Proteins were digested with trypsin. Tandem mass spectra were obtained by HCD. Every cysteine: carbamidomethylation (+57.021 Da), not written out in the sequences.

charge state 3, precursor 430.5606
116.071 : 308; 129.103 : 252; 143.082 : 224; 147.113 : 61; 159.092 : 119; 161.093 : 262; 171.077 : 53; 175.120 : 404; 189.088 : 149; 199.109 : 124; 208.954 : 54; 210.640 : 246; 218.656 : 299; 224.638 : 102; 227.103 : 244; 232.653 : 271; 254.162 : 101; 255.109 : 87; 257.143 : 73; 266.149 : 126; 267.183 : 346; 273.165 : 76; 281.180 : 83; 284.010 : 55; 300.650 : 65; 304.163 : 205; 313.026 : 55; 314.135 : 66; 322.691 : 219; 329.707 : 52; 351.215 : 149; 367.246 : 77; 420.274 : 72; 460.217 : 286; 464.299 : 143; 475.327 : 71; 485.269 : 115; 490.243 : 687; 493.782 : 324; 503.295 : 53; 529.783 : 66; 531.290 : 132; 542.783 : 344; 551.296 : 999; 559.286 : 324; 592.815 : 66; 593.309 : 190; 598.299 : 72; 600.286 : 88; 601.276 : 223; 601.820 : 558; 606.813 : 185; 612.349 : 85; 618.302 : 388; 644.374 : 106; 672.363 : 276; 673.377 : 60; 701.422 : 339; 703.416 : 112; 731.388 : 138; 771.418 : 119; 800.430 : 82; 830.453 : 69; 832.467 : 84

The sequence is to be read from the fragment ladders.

Neutral precursor mass: 1288.660 Da, from m/z 430.5606 at charge 3+.

Start at 19.018 (water plus a proton) and follow the y series from the C-terminus:
y1 175.120: +156.102 = R
y2 304.163: +129.043 = E
y3 490.243: +186.080 = W
y4 618.302: +128.059 = Q
y5 731.388: +113.086 = L/I
y6 830.453: +99.065 = V
What remains between the final y ion and the whole peptide (MH+)? 459.21 = a gap, not read here

From a start of one proton (1.007), the b ions read from the N-terminal end:
b2 189.088: +188.081 = a gap, perhaps G + M, or S + T
b4 460.217: +271.129 = a gap, perhaps D + R
b5 559.286: +99.069 = V
b7 800.430: +241.144 = a gap, perhaps L/I + Q
Subtract the last b ion from the whole peptide (MH+, less water): 471.23 = a gap, not read here

These singly charged ions give only part of the sequence: [gap 188.081][gap 271.129]VLQWER. I and L are not distinguished.

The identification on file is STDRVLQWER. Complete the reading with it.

ST weighs 188.080, for the gap of 188.081.
DR weighs 271.128, for the gap of 271.129.
Calculated mass 1288.652 Da; observed 1288.660 Da.

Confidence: firm
Assigned peaks:
ion	m/z
y1	175.120
y2	304.163
y3	490.243
y4	618.302
y5	731.388
y6	830.453
y7^2+	493.782
y8^2+	551.296
y9^2+	601.820
b2	189.088
b4	460.217
b5	559.286
b7	800.430
y4-H2O	600.286
y4-NH3	601.276
y4-H2O^2+	300.650
y7-NH3^2+	485.269
y8-NH3^2+	542.783
y9-H2O^2+	592.815
y9-NH3^2+	593.309
b2-H2O	171.077
a2	161.093
a5	531.290
immonium W	159.092